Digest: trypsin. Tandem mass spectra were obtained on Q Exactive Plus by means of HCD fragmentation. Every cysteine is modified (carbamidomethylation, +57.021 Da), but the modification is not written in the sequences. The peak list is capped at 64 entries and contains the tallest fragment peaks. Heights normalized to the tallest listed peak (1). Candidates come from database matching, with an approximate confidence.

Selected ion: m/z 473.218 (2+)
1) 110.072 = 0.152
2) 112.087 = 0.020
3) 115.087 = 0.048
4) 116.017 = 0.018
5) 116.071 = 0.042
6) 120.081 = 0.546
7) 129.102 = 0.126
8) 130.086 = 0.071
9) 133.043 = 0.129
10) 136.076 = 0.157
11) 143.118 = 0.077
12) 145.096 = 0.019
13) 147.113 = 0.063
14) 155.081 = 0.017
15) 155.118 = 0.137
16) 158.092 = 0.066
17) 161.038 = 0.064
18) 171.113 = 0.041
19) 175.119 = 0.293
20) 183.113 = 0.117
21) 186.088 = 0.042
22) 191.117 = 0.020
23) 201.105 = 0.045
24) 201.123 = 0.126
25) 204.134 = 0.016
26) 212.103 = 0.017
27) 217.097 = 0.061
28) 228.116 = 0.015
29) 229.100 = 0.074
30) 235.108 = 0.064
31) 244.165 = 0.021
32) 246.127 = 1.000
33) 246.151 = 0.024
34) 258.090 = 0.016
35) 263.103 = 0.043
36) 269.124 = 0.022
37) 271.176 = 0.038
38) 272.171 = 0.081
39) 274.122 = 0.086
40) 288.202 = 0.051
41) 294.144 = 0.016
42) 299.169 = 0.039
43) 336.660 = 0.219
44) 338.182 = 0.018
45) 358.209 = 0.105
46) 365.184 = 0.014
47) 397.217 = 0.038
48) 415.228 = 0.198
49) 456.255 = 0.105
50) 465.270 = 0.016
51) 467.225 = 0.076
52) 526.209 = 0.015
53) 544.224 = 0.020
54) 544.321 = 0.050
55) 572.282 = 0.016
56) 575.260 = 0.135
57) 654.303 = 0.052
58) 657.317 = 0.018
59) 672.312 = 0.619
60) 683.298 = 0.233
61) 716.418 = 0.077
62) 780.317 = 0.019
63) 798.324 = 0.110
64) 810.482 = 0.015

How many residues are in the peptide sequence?
Peptide length = 9 residues.

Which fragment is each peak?
147.11: y1, 204.13: y2, 358.21: y4, 415.23: y5, 575.26: y6, 672.31: y7, 336.66: y7(2+), 274.12: b2, 129.10: y1-H2O, 130.09: y1-NH3, 133.04: a1, 246.13: a2, 155.08: int. GP, 212.10: int. GPG, 258.09: int. PC, 269.12: int. GPGG, 526.21: int. PCGPGG

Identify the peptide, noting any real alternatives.
CLPCGPGGK (near certain)

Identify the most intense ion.
The ion a2 accounts for m/z 246.127: the first 2 residues (CL), charge 1+, minus CO.

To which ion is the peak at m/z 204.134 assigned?
The signal at m/z 204.134 corresponds to y2, namely the last 2 residues (GK), charge 1+.